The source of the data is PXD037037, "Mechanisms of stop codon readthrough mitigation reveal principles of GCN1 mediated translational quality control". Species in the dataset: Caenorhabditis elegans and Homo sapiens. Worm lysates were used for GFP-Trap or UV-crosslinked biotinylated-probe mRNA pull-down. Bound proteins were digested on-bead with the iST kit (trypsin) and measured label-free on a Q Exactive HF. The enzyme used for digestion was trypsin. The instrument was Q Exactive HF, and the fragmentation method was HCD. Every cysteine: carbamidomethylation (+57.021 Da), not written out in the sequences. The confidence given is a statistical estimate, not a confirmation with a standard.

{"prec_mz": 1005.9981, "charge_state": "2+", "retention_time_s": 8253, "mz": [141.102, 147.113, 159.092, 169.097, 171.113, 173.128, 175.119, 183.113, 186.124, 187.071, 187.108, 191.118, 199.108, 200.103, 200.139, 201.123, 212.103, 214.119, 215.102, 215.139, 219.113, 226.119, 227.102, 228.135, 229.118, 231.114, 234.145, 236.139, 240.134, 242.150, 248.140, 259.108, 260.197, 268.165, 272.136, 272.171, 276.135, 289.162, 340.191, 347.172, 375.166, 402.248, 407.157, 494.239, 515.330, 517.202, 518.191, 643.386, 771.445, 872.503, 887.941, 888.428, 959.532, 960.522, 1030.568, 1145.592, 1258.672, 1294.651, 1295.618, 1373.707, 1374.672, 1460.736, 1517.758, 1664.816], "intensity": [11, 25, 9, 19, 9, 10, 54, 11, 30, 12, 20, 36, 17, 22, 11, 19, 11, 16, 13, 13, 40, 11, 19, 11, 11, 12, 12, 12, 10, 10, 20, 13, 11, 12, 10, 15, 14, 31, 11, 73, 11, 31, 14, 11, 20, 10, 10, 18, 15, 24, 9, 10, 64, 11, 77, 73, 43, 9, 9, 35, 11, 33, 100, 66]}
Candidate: FAQFGSDLDASTQQLLNR - 99%
PTMs: none; Elemental formula: C87H135N25O30; Precursor mass error: +0.5 ppm; Share of listed intensity explained: 71%; Backbone bonds with an ion: 16 of 17; Source protein: ATP synthase subunit alpha, mitochondrial (atp-1, Q9XXK1); Observed mass: 2009.982 Da; Specificity: one end was not made by the enzyme; Stretches of unproven order: F1-A2
Peak identities: 175.12 y1, 187.07 int DA, 191.12 a2, 200.10 int AQ, 200.14 int LN-CO, 201.12 int DL-CO, 219.11 b2, 228.14 int LN, 229.12 int DL, 242.15 int QL, 248.14 int QF-CO, 272.14 y2-NH3, 276.14 int QF, 289.16 y2, 347.17 b3, 402.25 y3, 407.16 int FGSD, 494.24 b4, 515.33 y4, 643.39 y5, 771.45 y6, 872.50 y7, 887.94 y16-H2O++, 888.43 y16-NH3++, 959.53 y8, 1030.57 y9, 1145.59 y10, 1258.67 y11, 1373.71 y12, 1460.74 y13, 1517.76 y14, 1664.82 y15